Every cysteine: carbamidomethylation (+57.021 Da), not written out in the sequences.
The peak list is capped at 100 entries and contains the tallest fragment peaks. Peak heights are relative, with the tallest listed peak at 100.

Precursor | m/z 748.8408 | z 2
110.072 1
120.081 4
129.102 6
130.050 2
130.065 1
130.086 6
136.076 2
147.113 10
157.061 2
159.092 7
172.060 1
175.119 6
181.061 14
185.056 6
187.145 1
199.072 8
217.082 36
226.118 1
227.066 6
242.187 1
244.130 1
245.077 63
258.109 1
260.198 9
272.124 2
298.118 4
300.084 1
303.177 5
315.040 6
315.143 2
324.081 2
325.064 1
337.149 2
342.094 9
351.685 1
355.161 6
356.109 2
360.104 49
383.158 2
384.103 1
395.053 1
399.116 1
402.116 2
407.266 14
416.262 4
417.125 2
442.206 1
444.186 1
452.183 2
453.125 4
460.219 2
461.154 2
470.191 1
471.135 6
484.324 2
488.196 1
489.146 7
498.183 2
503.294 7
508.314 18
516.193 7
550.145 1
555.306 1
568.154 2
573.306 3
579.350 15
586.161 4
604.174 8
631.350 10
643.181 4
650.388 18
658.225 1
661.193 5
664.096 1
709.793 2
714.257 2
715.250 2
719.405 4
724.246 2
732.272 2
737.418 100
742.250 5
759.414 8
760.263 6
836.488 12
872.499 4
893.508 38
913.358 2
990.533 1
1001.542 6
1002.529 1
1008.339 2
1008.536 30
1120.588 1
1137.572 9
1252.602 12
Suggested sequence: DEDEDGVSAATFLK
Certainty: 0.99
Lower-ranked matches: none in contention
Chemical formula: C63H97N15O27
Calculated monoisotopic mass: 1495.6678 Da
Precursor error: -0.5 ppm
Matched intensity: 75%
Backbone bonds with an ion: 12 of 13
Precursor neutral mass: 1495.667 Da
Order taken from the database: D1-E2
Annotation: {"120.081": "imm(F)", "129.102": "y1-H2O", "130.086": "y1-NH3", "147.113": "y1", "217.082": "a2", "226.118": "internal-GVS-H2O", "227.066": "b2-H2O", "242.187": "y2-H2O", "244.130": "internal-GVS", "245.077": "b2", "260.198": "y2", "272.124": "internal-DGV", "342.094": "b3-H2O", "360.104": "b3", "407.266": "y3", "417.125": "internal-DEDG", "461.154": "a4", "471.135": "b4-H2O", "489.146": "b4", "508.314": "y4", "579.350": "y5", "586.161": "b5-H2O", "604.174": "b5", "643.181": "b6-H2O", "650.388": "y6", "661.193": "b6", "719.405": "y7-H2O", "732.272": "a7", "737.418": "y7", "742.250": "b7-H2O", "760.263": "b7", "836.488": "y8", "893.508": "y9", "990.533": "y10-H2O", "1008.536": "y10", "1137.572": "y11", "1252.602": "y12"}

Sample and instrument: Sample: Homo sapiens. Fragmentation = HCD.